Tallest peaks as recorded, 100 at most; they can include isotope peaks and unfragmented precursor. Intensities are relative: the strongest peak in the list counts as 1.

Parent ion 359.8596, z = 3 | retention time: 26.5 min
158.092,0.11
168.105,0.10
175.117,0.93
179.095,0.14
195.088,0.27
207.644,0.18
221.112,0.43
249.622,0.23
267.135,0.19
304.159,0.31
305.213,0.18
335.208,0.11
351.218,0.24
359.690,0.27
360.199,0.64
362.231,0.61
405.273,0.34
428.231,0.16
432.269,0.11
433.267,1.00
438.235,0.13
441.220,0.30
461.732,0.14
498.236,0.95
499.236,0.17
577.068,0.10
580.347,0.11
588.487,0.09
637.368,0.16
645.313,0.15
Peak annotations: y(1) +R 175.12, y(2) +E 304.16, y(3) +H 441.22, y(3) 2+ 221.11, y(4) +G 498.24, y(4) 2+ 249.62, y(5) +F 645.31, b(1) +(tmtpro)-G 362.23, b(2) +A 433.27, b(3) +F 580.35, b(4) +G 637.37, y(1)-NH3 158.09, a(2) 405.27, int(GH) 195.09, intact tag 305.21, y(4) isotope 499.24
Shortlist:
1) (tmtpro)-GAFGHER (0.99)
Monoisotopic mass: 1076.5688 Da
Precursor mass error: -10.9 ppm
From protein: Thymidylate kinase (DTYMK, P23919)
Location: 144-150
Protein's organism: Homo sapiens

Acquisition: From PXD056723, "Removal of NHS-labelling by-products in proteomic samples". The study's record names Homo sapiens and Bos taurus. Conditions of this sample: strain: Expi293; material: cell line tryptic peptides; treatment: Tris quench. Proteolysis: trypsin. Instrument = Orbitrap Ascend; fragmentation = HCD.